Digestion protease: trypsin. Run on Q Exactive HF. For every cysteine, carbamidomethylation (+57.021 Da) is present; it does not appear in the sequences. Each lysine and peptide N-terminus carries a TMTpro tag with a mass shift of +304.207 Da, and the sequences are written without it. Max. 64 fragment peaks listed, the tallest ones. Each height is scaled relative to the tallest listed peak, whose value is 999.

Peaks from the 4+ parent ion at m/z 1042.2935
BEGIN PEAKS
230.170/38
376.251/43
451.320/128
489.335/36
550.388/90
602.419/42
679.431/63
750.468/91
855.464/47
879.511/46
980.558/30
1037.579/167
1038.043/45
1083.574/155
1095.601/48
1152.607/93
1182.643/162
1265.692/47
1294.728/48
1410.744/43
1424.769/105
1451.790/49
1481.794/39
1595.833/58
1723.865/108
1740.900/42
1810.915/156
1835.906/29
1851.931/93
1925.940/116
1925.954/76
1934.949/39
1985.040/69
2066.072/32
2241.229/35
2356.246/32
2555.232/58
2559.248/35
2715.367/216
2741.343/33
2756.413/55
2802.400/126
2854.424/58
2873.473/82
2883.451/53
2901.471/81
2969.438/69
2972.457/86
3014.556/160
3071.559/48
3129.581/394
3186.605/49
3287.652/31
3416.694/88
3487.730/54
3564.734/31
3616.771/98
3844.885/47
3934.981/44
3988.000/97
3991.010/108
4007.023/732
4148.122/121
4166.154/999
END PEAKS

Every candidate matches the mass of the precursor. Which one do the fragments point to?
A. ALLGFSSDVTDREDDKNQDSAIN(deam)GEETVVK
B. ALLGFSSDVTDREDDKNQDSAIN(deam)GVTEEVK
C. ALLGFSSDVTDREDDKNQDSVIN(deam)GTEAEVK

Candidate C. Matching b and y ions: 24 for A, 24 for B and 31 for C.

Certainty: secure
What each peak is: {"y1": 451.320, "y2": 550.388, "y3": 679.431, "y4": 750.468, "y5": 879.511, "y7": 1037.579, "y8": 1152.607, "y9": 1265.692, "y11": 1451.790, "y15": 2241.229, "y16": 2356.246, "y19": 2756.413, "y22": 3071.559, "y27": 3564.734, "b1": 376.251, "b2": 489.335, "b3": 602.419, "b8": 1095.601, "b11": 1410.744, "b14": 1810.915, "b15": 1925.940, "b19": 2715.367, "b20": 2802.400, "b21": 2901.471, "b22": 3014.556, "b23": 3129.581, "b24": 3186.605, "b25": 3287.652, "b26": 3416.694, "b27": 3487.730, "b28": 3616.771, "y20-NH3": 2854.424, "b21-H2O": 2883.451, "a21": 2873.473, "prec-NH3++++": 1038.043, "prec": 4166.154}